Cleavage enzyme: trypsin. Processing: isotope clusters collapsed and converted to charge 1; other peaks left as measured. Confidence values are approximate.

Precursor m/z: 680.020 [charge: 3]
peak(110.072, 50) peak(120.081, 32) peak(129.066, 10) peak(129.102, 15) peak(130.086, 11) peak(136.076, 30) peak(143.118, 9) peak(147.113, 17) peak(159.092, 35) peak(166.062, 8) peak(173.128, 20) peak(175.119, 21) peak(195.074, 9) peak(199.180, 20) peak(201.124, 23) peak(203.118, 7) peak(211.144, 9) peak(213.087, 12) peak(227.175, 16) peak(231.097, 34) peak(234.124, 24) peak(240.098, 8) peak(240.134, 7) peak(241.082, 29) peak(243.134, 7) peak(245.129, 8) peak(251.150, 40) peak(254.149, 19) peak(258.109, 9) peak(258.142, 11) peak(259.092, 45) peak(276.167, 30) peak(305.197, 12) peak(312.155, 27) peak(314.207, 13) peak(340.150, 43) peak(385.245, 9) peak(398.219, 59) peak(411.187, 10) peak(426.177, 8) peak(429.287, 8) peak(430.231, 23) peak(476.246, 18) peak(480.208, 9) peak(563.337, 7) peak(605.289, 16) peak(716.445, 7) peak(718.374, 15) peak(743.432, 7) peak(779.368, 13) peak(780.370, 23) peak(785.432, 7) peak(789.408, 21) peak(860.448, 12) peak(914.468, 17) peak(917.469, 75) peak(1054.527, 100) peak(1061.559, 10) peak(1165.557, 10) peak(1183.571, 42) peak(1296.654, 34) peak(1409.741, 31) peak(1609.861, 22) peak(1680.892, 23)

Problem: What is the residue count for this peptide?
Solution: Residue count: 19.

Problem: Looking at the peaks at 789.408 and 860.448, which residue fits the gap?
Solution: Taking the difference yields 71.040, in agreement with alanine (A), residue mass 71.037.

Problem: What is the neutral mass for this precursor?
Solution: First m/z − 1.00728, then × 3: 2037.038 Da.

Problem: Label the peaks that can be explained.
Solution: 110.072 imm H | 129.066 int(GA) | 173.128 int(SI-CO) | 175.119 y1 | 199.180 int(IL-CO) | 201.124 int(SI) | 227.175 int(IL) | 231.097 a2 | 241.082 b2-H2O | 243.134 int(LE) | 259.092 b2 | 276.167 y2 | 314.207 int(SIL) | 340.150 b3-H2O | 385.245 int(ASIL) | 411.187 b4-H2O | 476.246 y4 | 605.289 y5 | 718.374 y6 | 789.408 y7 | 860.448 y8 | 917.469 y9 | 1054.527 y10 | 1165.557 y11-H2O | 1183.571 y11 | 1296.654 y12 | 1409.741 y13 | 1609.861 y15 | 1680.892 y16

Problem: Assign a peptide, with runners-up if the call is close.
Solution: EEVASILLEHGAAIEAETR, probability 0.99